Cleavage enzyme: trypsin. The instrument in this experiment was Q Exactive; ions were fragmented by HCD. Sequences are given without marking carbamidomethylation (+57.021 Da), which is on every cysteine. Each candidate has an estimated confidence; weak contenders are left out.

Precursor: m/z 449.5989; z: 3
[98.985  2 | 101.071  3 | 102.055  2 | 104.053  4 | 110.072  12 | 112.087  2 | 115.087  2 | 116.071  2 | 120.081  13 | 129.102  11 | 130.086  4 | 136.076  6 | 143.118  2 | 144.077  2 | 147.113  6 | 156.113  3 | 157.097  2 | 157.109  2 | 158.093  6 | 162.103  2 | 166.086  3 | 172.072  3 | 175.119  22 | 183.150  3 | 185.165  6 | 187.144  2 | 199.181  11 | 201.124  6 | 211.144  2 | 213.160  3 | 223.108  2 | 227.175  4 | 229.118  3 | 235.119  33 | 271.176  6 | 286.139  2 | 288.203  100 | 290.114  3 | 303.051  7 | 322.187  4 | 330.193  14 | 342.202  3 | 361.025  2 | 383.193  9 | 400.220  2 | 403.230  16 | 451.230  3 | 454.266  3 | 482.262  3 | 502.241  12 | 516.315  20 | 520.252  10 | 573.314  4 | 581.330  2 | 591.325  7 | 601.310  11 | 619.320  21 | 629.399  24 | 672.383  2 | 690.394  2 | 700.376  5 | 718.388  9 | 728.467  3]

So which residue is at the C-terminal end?
Residue: arginine (R).

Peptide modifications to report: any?
Modifications to report: none.

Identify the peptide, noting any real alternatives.
#1 HPLGDVVLLDLR [almost certain]

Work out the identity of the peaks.
* 288.203 = y2
* 235.119 = b2
* 629.399 = y5
* 175.119 = y1
* 619.320 = b6
* 516.315 = y4
* 403.230 = y3
* 330.193 = b3-H2O
* 110.072 = Imm-H
* 502.241 = b5-H2O
* 601.310 = b6-H2O
* 199.181 = int LL-CO
* 520.252 = b5
* 718.388 = b7
* 383.193 = int PLGD
* 591.325 = a6
* 185.165 = int VL-CO
* 271.176 = y2-NH3
* 201.124 = int LD-CO
* 158.093 = y1-NH3
* 700.376 = b7-H2O
* 227.175 = int LL
* 482.262 = int PLGDV
* 229.118 = int LD
* 183.150 = int PL-CO
* 342.202 = int LLD
* 213.160 = int VL
* 728.467 = y6
* 690.394 = a7
* 211.144 = int PL
* 112.087 = Imm-R-NH3
* 157.109 = y1-H2O
* 286.139 = int LGD
* 581.330 = int PLGDVV